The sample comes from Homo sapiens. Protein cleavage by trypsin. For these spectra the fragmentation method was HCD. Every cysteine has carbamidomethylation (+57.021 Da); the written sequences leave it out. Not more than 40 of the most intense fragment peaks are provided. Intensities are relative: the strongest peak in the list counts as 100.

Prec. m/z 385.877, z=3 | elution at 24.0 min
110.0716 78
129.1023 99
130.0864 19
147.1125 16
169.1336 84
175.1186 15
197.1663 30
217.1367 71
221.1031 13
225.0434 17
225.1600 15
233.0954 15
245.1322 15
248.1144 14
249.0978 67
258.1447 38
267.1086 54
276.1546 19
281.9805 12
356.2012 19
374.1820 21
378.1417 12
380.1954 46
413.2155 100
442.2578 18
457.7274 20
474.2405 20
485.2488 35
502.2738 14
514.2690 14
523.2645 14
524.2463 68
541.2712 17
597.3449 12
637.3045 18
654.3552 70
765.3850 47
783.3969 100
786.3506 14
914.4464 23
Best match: KLMQ[Deamidated]LQHEK 99%
Modified residues: deamidation on Q4 | Chemical formula: C50H86N14O15S | Source protein: Coiled-coil domain-containing protein 6 (CCDC6, Q16204) | Taxon: Homo sapiens | Precursor neutral mass: 1154.609 Da | Residues whose order the peaks leave open: none
Ions assigned: 413.2155 -> y3, 783.3969 -> y6, 129.1023 -> y1-H2O, 110.0716 -> imm. H, 217.1367 -> int LM-CO, 654.3552 -> y5, 524.2463 -> y4-NH3, 249.0978 -> int HE-H2O, 267.1086 -> int HE, 765.3850 -> y6-H2O, 380.1954 -> prec-NH3+++, 258.1447 -> y2-H2O, 485.2488 -> b4-NH3, 914.4464 -> y7, 457.7274 -> y7++, 130.0864 -> y1-NH3, 276.1546 -> y2, 356.2012 -> b3-NH3, 541.2712 -> y4, 147.1125 -> y1, 245.1322 -> int LM, 225.1600 -> b2-NH3, 502.2738 -> b4, 514.2690 -> y8++, 523.2645 -> y4-H2O, 597.3449 -> b5-H2O